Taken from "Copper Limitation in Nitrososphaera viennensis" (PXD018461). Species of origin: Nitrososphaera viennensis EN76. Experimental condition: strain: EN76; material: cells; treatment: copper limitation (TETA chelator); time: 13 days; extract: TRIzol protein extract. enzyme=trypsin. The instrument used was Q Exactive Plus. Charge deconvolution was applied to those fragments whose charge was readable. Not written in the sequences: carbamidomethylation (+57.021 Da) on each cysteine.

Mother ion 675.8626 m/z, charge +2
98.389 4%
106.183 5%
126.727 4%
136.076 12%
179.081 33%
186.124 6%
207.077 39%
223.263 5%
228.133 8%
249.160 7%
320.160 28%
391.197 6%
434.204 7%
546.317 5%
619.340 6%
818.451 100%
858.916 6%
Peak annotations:
- y7, 818.45
- b1 +[+43.0058]-Y, 207.08
- b2 +L, 320.16
- b3 +N, 434.20
- a1, 179.08
- LN internal, 228.13
- Imm-Y, 136.08
Plausible peptides:
#1 [+43.0058]-YLNVPTFNLAR - low, 40%
#2 anything else - low, 60%
Measured neutral mass: 1349.711 Da